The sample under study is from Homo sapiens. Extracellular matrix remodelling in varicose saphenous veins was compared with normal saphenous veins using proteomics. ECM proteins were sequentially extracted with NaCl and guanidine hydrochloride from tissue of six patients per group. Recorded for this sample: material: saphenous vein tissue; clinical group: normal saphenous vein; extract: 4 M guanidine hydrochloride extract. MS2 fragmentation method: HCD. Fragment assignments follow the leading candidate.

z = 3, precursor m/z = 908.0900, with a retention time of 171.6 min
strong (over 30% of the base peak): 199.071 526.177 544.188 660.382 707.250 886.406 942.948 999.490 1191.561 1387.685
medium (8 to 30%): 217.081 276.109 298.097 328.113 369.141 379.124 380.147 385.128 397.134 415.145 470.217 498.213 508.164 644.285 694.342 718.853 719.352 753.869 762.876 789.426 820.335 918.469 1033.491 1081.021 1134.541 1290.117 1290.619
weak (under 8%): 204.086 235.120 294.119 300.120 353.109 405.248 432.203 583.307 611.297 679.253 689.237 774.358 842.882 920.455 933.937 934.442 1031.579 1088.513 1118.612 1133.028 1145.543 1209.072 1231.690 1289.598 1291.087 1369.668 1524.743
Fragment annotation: 660.38 (y5), 789.43 (y6 +E), 918.47 (y7 +E), 1033.49 (y8 +D), 1134.54 (y9 +T), 1191.56 (y10 +G), 1290.62 (y11 +V), 1387.69 (y12 +P), 694.34 (y12 2+), 1524.74 (y13 +H), 762.88 (y13 2+), 842.88 (y14 2+ +C[Carbamidomethyl]), 886.41 (y15 2+ +S), 942.95 (y16 2+ +I), 999.49 (y17 2+ +I), 1081.02 (y18 2+ +Y), 1145.54 (y19 2+ +E), 1369.67 (y12-H2O), 753.87 (y13-H2O 2+), 933.94 (y16-H2O 2+), 934.44 (y16-NH3 2+), 328.11 (b3-NH3), 415.15 (b4-NH3), 544.19 (b5-NH3), 707.25 (b6-NH3), 820.34 (b7-NH3), 199.07 (int. DT-H2O), 217.08 (int. DT), 235.12 (int. HP), 298.10 (int. C[Carbamidomethyl]H), 380.15 (int. SEY), 385.13 (int. SC[Carbamidomethyl]H), 498.21 (int. ISC[Carbamidomethyl]H)
Putative IDs:
#1 QDTSEYIISC[Carbamidomethyl]HPVGTDEEPLQFR with an M+1 precursor (moderate, 80%)
#2 Q[Deamidated]DTSEYIISC[Carbamidomethyl]HPVGTDEEPLQFR (very low, 10%)
The 1 Da shift has two readings: isotope or deamidation.
Protein: Fibronectin (FN1, P02751) | Taxon: Homo sapiens